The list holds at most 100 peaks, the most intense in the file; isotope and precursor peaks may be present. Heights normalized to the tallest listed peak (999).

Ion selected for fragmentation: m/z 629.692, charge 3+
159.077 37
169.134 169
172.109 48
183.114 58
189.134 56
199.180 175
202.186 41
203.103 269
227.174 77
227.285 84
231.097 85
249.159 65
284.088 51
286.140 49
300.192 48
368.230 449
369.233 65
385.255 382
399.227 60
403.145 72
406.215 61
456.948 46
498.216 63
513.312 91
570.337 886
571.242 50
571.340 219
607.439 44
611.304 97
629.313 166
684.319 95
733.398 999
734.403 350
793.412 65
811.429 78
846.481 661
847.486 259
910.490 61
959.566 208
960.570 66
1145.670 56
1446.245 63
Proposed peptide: TEGDLLLSVLLYGQPVR[Methyl]
How sure: strong, 90%
Backbone bonds with an ion: 10 of 16; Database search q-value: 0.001; Protein's organism: Mus musculus; Precursor neutral mass: 1886.054 Da; Order not fixed by the main ion series: T1-E2, G3-D4, S8-V9, P15-V16
Peaks accounted for: 189.13 (y1), 385.26 (y3), 513.31 (y4), 570.34 (y5), 733.40 (y6), 846.48 (y7), 959.57 (y8), 1145.67 (y10), 231.10 (b2), 403.15 (b4), 172.11 (y1-NH3), 368.23 (y3-NH3), 498.22 (b5-H2O), 611.30 (b6-H2O), 910.49 (b9-H2O), 203.10 (a2), 199.18 (internal-LL-CO), 227.17 (internal-LL), 286.14 (internal-GDL), 300.19 (internal-LSV), 369.23 (y3-NH3 iso1), 571.34 (y5 iso1), 734.40 (y6 iso1), 847.49 (y7 iso1), 960.57 (y8 iso1)

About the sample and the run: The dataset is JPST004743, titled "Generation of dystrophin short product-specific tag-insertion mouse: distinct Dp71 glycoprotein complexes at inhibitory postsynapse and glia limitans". Taxonomy: Mus musculus. The proteins were cleaved with trypsin. MS instrument: Q Exactive | fragmentation: HCD.